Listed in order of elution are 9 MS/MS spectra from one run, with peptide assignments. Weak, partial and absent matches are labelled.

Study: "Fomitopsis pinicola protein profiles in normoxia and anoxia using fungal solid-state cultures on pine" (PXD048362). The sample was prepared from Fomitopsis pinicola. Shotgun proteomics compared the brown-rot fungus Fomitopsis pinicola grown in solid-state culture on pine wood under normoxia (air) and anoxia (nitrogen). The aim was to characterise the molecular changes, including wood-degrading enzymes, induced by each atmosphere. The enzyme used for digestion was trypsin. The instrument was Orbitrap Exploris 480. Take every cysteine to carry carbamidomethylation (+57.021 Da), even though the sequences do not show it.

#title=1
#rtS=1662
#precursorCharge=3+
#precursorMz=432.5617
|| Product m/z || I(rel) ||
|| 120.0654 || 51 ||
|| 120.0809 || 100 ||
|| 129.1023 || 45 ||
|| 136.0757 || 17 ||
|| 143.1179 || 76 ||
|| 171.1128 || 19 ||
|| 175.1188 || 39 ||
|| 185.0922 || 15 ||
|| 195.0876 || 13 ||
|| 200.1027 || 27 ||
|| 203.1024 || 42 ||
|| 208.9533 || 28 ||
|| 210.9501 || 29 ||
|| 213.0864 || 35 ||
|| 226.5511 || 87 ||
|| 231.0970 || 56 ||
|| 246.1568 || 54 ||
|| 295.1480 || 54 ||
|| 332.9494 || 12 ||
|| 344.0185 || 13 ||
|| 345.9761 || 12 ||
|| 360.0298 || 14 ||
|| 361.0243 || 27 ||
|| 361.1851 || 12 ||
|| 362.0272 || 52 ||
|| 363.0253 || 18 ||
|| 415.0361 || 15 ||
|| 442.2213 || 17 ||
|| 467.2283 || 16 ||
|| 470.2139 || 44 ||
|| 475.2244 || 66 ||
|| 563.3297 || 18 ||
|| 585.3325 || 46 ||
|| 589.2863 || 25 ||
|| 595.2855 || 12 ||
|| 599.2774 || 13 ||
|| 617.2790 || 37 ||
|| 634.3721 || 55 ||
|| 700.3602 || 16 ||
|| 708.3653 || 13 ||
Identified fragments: {"y1": 175.1188, "y2": 246.1568, "y3": 361.1851, "y5": 475.2244, "b4": 467.2283, "b7": 708.3653}
Candidate: LSHELAGLGGDAR (prob. 0.90)

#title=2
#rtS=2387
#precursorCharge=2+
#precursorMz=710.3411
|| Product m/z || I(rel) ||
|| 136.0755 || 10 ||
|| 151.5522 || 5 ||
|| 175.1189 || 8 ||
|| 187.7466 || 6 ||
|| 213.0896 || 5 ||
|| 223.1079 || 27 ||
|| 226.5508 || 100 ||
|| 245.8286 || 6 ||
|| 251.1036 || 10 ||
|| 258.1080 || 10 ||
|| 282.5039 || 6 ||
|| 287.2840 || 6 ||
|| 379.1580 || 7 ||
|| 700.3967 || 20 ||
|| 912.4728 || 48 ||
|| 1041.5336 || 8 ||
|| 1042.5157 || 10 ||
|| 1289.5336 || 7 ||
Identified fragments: {"y1": 175.1189, "y6": 700.3967, "y8": 912.4728, "y9": 1041.5336, "b2": 251.1036, "b3": 379.1580, "a2": 223.1079, "internal QE": 258.1080, "immonium Y": 136.0755}
Candidate: SYQEPDSPLVER (prob. 0.90)

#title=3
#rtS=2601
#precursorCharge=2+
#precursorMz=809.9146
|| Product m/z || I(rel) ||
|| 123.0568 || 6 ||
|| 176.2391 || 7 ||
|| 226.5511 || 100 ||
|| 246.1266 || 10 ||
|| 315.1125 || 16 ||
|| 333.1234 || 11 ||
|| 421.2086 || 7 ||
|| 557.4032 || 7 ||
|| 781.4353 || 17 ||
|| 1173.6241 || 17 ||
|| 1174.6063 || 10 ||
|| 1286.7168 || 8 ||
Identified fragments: {"y12": 1173.6241, "y13": 1286.7168, "b3": 333.1234, "b3-H2O": 315.1125}
Candidate: ATCIGANNGTAQSLLK (prob. 0.60)

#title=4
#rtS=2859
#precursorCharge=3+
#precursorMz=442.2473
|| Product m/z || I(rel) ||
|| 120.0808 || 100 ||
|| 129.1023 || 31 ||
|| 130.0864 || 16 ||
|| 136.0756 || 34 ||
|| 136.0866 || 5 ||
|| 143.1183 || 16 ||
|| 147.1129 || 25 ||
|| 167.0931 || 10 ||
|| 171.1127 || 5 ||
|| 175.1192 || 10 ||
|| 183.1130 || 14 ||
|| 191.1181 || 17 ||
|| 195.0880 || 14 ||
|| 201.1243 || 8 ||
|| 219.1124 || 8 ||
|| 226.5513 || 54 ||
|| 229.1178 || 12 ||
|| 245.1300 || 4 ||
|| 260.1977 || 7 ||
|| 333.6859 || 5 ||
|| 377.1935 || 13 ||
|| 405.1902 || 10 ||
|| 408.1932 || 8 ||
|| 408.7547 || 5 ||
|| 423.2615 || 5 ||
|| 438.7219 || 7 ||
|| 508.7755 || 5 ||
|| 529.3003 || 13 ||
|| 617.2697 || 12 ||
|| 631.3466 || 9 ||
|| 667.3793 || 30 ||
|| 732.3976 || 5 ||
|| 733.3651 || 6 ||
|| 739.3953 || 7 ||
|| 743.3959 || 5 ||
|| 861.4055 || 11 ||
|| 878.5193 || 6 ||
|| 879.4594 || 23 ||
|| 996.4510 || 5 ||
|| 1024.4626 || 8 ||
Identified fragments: {"y1": 147.1129, "y5": 529.3003, "y6 2+": 333.6859, "y8": 878.5193, "b2": 219.1124, "y1-H2O": 129.1023, "y1-NH3": 130.0864, "a2": 191.1181, "immonium F": 120.0808}
Candidate: FAVEVIHPDAVK (prob. 0.90)

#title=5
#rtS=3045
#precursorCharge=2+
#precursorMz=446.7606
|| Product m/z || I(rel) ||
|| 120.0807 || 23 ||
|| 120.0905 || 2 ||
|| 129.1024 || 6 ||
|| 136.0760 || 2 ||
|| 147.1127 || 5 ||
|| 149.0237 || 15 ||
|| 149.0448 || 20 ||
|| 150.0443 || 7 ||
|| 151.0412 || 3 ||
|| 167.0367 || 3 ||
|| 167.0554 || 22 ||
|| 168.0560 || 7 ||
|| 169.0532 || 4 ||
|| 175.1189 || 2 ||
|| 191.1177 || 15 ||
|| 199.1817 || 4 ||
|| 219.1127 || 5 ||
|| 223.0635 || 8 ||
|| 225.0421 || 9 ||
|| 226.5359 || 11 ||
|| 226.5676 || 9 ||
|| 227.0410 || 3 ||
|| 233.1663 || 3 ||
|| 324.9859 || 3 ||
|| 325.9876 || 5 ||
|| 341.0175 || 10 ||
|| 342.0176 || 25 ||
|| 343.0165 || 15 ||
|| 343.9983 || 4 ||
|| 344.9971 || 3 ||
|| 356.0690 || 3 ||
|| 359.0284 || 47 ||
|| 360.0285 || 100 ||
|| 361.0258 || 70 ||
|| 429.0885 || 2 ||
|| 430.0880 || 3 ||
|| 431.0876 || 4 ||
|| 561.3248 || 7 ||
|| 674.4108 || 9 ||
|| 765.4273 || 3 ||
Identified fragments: {"y1": 147.1127, "y5": 561.3248, "y6": 674.4108, "b2": 219.1127, "y1-H2O": 129.1024, "a2": 191.1177, "immonium F": 120.0807}
Candidate: AFIIDSVK (prob. 0.90)

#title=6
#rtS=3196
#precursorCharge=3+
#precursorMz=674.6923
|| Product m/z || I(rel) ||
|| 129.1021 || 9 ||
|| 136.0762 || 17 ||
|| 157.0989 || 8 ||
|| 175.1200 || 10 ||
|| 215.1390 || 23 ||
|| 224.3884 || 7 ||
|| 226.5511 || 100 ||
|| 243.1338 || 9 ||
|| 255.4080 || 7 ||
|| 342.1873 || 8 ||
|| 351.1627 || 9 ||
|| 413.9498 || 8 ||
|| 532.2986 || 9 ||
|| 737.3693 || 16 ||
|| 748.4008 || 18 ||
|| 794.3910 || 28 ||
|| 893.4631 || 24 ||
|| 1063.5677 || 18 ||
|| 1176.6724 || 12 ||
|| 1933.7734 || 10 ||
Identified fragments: {"y1": 175.1200, "y7": 737.3693, "y8": 794.3910, "y9": 893.4631, "y11": 1063.5677, "b2": 243.1338, "a2": 215.1390}
Candidate: ELTVSNTTIGIVGPAGAHER (prob. 0.90)

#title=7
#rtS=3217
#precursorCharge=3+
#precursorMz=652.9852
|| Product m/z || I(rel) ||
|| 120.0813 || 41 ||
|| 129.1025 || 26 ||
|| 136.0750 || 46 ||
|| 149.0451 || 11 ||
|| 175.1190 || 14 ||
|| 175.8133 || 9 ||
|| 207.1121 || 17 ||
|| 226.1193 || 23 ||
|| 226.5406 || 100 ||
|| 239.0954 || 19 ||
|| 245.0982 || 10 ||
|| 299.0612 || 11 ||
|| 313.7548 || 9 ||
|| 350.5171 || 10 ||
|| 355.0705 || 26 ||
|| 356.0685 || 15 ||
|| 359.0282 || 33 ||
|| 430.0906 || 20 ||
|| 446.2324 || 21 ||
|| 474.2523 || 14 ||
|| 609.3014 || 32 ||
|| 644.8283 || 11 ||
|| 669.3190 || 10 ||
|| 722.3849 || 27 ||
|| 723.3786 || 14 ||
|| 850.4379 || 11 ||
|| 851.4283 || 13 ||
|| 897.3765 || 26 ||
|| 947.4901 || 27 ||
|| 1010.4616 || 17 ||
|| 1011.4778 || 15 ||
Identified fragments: {"y1": 175.1190, "y4": 446.2324, "y5": 609.3014, "y6": 722.3849, "y7": 850.4379, "y8": 947.4901, "y8 2+": 474.2523, "b8": 897.3765, "b9": 1010.4616, "immonium Y": 136.0750}
Candidate: YGHPTPDELPQLYSPSR (prob. 0.90)

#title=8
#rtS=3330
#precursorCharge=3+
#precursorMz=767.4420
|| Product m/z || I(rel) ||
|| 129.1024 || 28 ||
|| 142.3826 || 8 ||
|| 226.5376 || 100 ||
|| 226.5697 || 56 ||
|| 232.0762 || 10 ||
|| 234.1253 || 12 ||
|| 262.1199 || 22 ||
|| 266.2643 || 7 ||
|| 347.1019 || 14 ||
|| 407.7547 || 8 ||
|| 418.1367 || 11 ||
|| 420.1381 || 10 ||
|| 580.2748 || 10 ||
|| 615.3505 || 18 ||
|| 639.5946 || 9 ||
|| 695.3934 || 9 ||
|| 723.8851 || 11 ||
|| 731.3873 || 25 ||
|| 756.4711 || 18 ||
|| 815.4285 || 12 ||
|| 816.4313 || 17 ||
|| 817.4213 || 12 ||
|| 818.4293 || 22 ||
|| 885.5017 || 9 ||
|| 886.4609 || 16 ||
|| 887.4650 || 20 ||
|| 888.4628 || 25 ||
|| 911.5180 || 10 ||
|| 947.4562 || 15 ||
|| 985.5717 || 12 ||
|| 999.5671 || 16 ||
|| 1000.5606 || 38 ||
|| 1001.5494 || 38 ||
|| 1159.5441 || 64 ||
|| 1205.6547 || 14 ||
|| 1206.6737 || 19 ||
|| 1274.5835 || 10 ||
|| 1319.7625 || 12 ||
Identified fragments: {"y7": 756.4711, "y9": 985.5717, "y11": 1205.6547, "y13 2+": 695.3934, "b9": 911.5180, "b16 2+": 816.4313, "b19 2+": 999.5671, "y1-H2O": 129.1024}
Candidate: AKINNSGILALGYTQSLRPGVK (prob. 0.90)

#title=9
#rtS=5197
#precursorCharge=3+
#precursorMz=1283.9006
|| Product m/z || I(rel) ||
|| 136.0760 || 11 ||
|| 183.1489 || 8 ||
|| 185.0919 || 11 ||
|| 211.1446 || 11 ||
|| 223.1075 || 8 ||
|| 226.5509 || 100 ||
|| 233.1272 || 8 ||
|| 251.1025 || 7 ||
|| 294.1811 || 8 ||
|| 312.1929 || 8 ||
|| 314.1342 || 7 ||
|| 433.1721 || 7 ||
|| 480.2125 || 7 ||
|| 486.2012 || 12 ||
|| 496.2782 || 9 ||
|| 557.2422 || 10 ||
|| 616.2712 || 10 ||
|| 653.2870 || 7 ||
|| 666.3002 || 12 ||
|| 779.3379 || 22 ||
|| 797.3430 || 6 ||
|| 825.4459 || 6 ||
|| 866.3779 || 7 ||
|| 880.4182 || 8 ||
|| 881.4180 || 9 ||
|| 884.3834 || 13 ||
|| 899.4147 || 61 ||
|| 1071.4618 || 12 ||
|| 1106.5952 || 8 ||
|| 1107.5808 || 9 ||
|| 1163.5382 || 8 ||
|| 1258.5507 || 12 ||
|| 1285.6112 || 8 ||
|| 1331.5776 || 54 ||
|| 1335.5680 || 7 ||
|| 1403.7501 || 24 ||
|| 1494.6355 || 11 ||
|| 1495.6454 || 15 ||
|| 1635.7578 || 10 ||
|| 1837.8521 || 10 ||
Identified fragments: {"y2": 294.1811, "y7": 899.4147, "y9": 1071.4618, "y11": 1331.5776, "y11 2+": 666.3002, "y12": 1494.6355, "b2": 251.1025, "b4": 480.2125, "b7": 797.3430, "b8": 884.3834, "b11": 1258.5507, "y7-H2O": 881.4180, "b6-H2O": 616.2712, "b7-H2O": 779.3379, "b8-H2O": 866.3779, "a2": 223.1075, "internal PI-CO": 183.1489, "internal SP": 185.0919, "internal PI": 211.1446, "internal PIT": 312.1929, "internal PSE": 314.1342, "internal PYGD": 433.1721, "internal PVCE": 486.2012, "internal PVCEA": 557.2422, "immonium Y": 136.0760, "y12 iso1": 1495.6454}
Candidate: SYQTPGYSPNYPVCEAPITTEYPYGDPSEEYFK (prob. 0.90)